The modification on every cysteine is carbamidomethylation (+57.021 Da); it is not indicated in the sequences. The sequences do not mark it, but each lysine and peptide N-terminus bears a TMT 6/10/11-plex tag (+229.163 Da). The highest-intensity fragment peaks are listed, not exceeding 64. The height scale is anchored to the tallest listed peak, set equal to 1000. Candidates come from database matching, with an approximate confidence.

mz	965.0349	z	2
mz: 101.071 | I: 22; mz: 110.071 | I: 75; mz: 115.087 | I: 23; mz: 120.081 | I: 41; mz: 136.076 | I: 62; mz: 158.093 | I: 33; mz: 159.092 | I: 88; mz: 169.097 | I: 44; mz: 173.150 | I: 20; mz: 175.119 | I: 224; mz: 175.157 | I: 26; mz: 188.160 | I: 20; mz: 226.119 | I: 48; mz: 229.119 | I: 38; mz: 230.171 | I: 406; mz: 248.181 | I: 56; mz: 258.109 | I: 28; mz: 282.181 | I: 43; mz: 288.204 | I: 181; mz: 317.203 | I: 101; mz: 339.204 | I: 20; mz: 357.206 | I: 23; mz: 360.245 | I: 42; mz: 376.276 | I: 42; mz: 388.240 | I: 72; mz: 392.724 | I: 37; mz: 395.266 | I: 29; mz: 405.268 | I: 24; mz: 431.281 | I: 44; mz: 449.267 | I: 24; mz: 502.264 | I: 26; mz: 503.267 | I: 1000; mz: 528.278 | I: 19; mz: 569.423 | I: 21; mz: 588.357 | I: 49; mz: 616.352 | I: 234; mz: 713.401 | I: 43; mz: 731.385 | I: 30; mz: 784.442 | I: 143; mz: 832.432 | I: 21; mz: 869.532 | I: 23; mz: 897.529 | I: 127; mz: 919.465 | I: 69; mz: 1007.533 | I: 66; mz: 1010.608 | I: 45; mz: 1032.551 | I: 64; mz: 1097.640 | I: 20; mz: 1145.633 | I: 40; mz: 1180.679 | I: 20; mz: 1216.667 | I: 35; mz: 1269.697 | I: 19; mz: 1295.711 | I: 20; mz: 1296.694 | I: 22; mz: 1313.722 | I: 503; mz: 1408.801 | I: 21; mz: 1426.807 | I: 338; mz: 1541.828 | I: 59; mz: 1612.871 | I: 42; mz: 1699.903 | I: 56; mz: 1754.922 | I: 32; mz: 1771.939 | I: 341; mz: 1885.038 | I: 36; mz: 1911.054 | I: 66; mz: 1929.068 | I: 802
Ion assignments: immonium Q (101.07) | y1-17 (158.09) | immonium W (159.09) | PA internal (169.10) | y1 (175.12) | DL internal (229.12) | tag ion (230.17) | QE internal (258.11) | LPA internal (282.18) | y2 (288.20) | b1 (317.20) | a2 (360.25) | b2 (388.24) | LPAI internal (395.27) | b3 (503.27) | y4-17 (528.28) | a4 (588.36) | b4 (616.35) | b5 (713.40) | y5 (731.39) | b6 (784.44) | y6 (832.43) | a7 (869.53) | b7 (897.53) | y7 (919.47) | b8 (1010.61) | y8 (1032.55) | b9 (1097.64) | y9 (1145.63) | b10-18 (1180.68) | y10 (1216.67) | y11-18 (1295.71) | y11-17 (1296.69) | y11 (1313.72) | y12-18 (1408.80) | y12 (1426.81) | y13 (1541.83) | y14 (1612.87) | precursor (1929.07)
Candidates: {"SADLPAIISTWQELR": "99%"}
Chemical formula: C84[13C]4H142N21[15N]O26
Calculated monoisotopic mass: 1928.0570 Da
Matched intensity: 80%
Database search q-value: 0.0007
Source protein: Serine--tRNA ligase, mitochondrial (SARS2, Q9NP81)
Position in protein: 83-97
Taxon: Homo sapiens

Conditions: Organism of origin: Homo sapiens. Experimental condition: material: esophageal biopsy; multiplexed: Barrett's esophagus, paired adjacent normal and non-Barrett's control biopsies. Digestion was done with trypsin. Instrument of acquisition: Q Exactive HF-X. Charge deconvolution was applied to those fragments whose charge was readable.